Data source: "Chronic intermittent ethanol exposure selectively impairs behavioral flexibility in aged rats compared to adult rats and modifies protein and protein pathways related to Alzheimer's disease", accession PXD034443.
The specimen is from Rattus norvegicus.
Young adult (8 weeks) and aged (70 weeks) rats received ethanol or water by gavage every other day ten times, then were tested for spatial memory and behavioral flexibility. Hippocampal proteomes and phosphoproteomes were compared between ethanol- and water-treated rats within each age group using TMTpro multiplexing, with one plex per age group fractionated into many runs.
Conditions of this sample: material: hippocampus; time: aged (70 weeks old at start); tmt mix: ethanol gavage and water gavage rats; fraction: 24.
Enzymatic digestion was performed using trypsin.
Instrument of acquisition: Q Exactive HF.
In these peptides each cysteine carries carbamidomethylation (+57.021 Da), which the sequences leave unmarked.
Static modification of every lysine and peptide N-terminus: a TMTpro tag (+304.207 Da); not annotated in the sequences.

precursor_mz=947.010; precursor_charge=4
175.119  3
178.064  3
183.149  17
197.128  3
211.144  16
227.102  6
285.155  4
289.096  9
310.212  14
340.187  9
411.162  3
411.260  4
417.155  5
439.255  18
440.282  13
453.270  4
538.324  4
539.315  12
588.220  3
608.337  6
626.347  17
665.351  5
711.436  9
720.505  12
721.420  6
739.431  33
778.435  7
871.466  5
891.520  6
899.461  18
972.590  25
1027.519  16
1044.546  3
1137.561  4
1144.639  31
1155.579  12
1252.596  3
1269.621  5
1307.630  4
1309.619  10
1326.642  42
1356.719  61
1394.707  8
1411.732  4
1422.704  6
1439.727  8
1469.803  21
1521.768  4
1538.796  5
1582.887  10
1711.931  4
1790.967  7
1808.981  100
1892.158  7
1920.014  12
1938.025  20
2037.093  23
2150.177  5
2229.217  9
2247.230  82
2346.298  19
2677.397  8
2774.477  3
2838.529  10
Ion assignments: 175.119 y(1), 720.505 y(3), 972.590 y(5), 1144.639 y(7), 1356.719 y(9), 1469.803 y(10), 1582.887 y(11), 1711.931 y(12), 1808.981 y(13), 1938.025 y(14), 2037.093 y(15), 2150.177 y(16), 2247.230 y(17), 2346.298 y(18), 539.315 b(2), 626.347 b(3), 739.431 b(4), 899.461 b(5), 1027.519 b(6), 1155.579 b(7), 1269.621 b(8), 1326.642 b(9), 1439.727 b(10), 1538.796 b(11), 1790.967 y(13)-18, 1920.014 y(14)-18, 2229.217 y(17)-18, 608.337 b(3)-18, 721.420 b(4)-18, 1137.561 b(7)-18, 1252.596 b(8)-17, 1309.619 b(9)-17, 1422.704 b(10)-17, 1521.768 b(11)-17, 440.282 a(1), 711.436 a(4), 871.466 a(5), 1411.732 a(10), 183.149 internal PI-28, 197.128 internal VP, 211.144 internal PI, 227.102 internal EP, 285.155 internal NGI, 289.096 internal CQ, 310.212 internal IVP, 340.187 internal PEI, 417.155 internal CQQ, 439.255 internal PIVE, 453.270 internal PEIL, 665.351 internal PIVEPE
Call: YASICQQNGIVPIVEPEILPDGDHDLKR (confident, 99%)
Mods: only the fixed ones; Observed mass: 3784.011 Da